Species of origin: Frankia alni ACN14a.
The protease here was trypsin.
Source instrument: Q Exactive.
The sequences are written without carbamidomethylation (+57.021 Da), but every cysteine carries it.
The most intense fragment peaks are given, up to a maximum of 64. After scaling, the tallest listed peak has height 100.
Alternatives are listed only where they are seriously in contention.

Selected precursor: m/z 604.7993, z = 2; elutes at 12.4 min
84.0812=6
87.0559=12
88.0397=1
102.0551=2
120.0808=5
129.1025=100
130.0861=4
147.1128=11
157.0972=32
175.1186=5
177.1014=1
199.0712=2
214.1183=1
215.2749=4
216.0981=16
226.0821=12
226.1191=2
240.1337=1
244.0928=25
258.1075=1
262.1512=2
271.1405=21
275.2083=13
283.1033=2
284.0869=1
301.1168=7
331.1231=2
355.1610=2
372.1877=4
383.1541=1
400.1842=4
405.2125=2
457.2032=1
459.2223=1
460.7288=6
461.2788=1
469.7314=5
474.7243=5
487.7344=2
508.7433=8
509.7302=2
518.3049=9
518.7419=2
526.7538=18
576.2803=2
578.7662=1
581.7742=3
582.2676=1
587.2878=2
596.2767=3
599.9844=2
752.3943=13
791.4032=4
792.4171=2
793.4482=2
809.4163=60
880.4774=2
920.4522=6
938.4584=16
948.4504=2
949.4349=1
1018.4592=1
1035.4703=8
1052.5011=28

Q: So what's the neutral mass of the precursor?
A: The m/z less the proton mass (1.00728), all multiplied by 2, is 1207.584 Da.

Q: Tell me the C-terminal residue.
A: Lysine [K].

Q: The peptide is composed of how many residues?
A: The peptide is 12 residues long.

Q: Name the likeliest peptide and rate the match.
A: GVNEGFSGGEKK (0.99)

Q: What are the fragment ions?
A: {"84.0812": "immonium K-NH3", "87.0559": "immonium N", "102.0551": "immonium E", "120.0808": "immonium F", "129.1025": "a2", "130.0861": "y1-NH3", "147.1128": "y1", "157.0972": "b2", "214.1183": "internal VN", "216.0981": "internal NE-CO", "226.0821": "internal NE-H2O", "244.0928": "internal NE", "271.1405": "b3", "275.2083": "y2", "283.1033": "internal NEG-H2O", "301.1168": "internal NEG", "331.1231": "internal SGGE", "372.1877": "a4", "383.1541": "b4-NH3", "400.1842": "b4", "405.2125": "y8++", "457.2032": "b5", "460.7288": "y9-H2O++", "469.7314": "y9++", "526.7538": "y10++", "752.3943": "y7", "791.4032": "y8-H2O", "809.4163": "y8", "920.4522": "y9-H2O", "938.4584": "y9", "1035.4703": "y10-NH3", "1052.5011": "y10"}

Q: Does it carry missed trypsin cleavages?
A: No cut occurred after K11, so the count is 1.

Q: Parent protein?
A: Transport protein associated with Fe-S cluster assembly ATP-binding component (sufC, Q0RH32), residues 140 to 151.

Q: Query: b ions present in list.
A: b2, b3, b4 and b5.

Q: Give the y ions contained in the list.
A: y1, y2, y7, y8, y9 and y10.